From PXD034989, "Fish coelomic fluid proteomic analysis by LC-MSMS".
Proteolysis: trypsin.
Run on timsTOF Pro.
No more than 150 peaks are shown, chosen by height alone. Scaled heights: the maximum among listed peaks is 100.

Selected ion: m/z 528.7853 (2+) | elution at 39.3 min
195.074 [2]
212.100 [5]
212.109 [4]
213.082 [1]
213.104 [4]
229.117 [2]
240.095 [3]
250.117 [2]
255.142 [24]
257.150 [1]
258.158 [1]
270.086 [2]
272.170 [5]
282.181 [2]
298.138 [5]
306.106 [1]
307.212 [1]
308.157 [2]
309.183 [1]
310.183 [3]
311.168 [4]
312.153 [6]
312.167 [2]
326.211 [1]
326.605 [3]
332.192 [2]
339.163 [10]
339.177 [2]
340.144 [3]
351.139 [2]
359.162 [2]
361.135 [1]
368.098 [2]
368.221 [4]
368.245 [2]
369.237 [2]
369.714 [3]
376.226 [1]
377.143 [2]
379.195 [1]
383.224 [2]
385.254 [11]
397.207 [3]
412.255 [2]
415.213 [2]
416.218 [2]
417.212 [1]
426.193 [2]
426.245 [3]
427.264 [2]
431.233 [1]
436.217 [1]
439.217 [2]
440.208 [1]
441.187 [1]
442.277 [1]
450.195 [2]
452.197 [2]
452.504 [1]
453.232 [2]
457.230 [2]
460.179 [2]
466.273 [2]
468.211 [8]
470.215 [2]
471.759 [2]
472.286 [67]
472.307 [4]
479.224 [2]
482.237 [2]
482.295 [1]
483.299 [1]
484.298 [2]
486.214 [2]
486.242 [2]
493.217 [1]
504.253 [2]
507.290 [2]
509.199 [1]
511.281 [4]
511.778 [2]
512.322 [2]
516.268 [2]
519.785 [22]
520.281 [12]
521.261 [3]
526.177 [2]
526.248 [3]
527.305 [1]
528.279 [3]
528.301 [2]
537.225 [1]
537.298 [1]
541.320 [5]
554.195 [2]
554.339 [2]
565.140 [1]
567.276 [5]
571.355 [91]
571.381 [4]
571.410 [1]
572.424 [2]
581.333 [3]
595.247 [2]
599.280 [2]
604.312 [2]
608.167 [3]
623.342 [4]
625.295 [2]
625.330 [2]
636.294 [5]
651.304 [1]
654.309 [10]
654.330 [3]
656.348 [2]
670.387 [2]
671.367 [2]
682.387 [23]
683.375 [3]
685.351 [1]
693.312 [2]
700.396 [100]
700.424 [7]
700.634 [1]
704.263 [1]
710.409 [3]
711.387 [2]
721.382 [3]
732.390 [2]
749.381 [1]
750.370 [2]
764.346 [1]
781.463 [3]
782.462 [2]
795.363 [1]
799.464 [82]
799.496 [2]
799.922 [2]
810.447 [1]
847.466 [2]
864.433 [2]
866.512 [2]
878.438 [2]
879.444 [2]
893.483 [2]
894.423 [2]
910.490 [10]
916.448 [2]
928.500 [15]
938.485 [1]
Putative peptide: QEVEVSLPR [very strong]
Molecular formula: C45H77N13O16; Theoretical neutral mass: 1055.5611 Da; Precursor error: -4.8 ppm; Matched intensity: 63%; Cleavages seen: 7 of 8; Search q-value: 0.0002; Precursor neutral mass: 1055.556 Da
Annotation: y2 272.170; y3 385.254; y4 472.286; y5 571.355; y6 700.396; y7 799.464; y8 928.500; b4 486.214; y2-NH3 255.142; y6-H2O 682.387; y6-NH3 683.375; y8-H2O 910.490; b2-H2O 240.095; b3-H2O 339.163; b4-H2O 468.211; b5-H2O 567.276; b6-H2O 654.309; precursor-H2O 2+ 519.785; int. EV 229.117; int. EVEV 457.230